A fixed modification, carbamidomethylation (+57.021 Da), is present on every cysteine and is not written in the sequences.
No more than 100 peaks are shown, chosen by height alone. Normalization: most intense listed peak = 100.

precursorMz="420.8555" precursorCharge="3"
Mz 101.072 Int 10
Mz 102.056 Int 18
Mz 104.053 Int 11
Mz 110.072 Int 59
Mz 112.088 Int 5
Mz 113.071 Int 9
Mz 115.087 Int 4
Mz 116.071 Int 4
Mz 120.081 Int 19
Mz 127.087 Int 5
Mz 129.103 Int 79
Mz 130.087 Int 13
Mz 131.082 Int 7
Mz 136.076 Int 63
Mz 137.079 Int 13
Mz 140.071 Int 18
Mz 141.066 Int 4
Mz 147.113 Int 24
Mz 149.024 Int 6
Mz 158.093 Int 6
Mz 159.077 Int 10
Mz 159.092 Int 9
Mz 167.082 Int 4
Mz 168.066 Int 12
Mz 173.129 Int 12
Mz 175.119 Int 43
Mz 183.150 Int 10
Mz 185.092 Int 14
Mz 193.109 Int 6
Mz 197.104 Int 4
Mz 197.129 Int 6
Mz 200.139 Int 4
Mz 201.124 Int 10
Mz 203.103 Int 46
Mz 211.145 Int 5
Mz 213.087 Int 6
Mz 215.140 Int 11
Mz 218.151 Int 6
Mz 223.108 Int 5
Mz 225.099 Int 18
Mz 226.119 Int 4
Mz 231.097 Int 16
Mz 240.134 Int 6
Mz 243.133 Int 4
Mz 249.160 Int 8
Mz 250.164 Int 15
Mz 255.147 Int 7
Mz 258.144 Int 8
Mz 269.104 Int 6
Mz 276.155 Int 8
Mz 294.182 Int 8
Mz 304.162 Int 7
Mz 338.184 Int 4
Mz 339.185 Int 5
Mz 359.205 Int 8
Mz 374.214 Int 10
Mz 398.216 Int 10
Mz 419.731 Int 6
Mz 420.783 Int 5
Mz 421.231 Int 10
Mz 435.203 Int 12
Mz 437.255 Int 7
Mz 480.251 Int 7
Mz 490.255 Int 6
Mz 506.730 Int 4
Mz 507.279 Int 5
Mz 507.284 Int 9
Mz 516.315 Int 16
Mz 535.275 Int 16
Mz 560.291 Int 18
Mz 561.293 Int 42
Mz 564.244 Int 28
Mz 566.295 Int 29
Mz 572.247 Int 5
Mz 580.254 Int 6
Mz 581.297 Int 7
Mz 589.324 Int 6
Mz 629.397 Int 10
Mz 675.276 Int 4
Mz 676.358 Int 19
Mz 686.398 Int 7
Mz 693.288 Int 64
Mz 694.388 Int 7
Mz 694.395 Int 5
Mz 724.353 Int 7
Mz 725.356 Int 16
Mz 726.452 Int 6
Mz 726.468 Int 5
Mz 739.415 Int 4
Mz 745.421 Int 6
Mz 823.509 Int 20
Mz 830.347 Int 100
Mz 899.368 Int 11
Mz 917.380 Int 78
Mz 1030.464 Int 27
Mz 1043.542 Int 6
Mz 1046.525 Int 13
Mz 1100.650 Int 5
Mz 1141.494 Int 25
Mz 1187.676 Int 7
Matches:
- TELSHEEMER (99%)
Molecular formula: C50H81N15O21S
Mass error: -0.4 ppm
Share of listed intensity explained: 40%
Backbone bonds with an ion: 9 of 9
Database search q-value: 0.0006
Source protein: ATP-binding cassette protein, putative (Tb10.329.0040, Q389P2)
Protein positions: 177-186
Protein's organism: Trypanosoma brucei
Precursor neutral mass: 1259.545 Da
Fragment ions: 102.056 immonium E, 104.053 immonium M, 110.072 immonium H, 112.088 immonium R-NH3, 158.093 y1-NH3, 175.119 y1, 203.103 a2, 213.087 b2-H2O, 231.097 b2, 304.162 y2, 338.184 int. LSH, 435.203 y3, 506.730 y8-H2O 2+, 564.244 y4, 580.254 y9 2+, 675.276 y5-H2O, 693.288 y5, 830.347 y6, 899.368 y7-H2O, 917.380 y7, 1030.464 y8, 1141.494 y9-H2O

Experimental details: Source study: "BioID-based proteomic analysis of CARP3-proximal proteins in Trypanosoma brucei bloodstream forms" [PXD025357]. The material is from Trypanosoma brucei. Sample details: material: cells; time: bloodstream form. The sample was digested using trypsin. The data come from Q Exactive. The peak lists were processed by MaxQuant, which moves fragments of known charge to their 1+ m/z.